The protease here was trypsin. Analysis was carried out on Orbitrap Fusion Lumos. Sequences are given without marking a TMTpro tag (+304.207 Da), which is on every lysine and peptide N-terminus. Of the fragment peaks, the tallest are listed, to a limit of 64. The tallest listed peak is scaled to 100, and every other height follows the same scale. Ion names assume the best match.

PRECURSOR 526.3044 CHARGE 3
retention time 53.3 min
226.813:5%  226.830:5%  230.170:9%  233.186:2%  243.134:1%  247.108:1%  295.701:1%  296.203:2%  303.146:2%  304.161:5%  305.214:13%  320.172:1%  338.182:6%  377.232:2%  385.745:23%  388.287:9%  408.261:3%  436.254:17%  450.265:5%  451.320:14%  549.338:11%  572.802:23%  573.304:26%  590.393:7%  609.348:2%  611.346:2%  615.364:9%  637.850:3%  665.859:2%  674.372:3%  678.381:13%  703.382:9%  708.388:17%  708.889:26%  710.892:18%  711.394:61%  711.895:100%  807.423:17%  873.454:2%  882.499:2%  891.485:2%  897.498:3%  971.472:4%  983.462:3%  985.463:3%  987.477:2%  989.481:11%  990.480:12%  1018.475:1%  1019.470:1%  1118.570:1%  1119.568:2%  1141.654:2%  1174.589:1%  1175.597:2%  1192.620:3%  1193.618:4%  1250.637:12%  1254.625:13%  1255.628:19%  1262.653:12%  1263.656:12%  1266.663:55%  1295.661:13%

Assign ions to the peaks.
451.32,y1 +K
385.75,y3 2+ +YR
450.27,y4 2+ +E
1141.65,y6 +LE
436.25,b1 +M
549.34,b2 +L
678.38,b3 +E
807.42,b4 +E
590.39,y2-NH3
295.70,y2-NH3 2+
377.23,y3-NH3 2+
882.50,y4-NH3
408.26,a1
305.21,whole tag

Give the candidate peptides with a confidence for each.
#1 MLEEYRK	0.99

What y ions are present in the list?
y1, y3, y4 and y6.

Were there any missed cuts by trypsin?
The missed-cleavage count is 1, with no cut after R6.

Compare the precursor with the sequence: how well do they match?
The theoretical value, m/z 526.3053, yields a relative error of -1.7 ppm.

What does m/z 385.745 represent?
The m/z 385.745 peak is y3 2+, meaning the last 3 residues (YRK), charge 2+.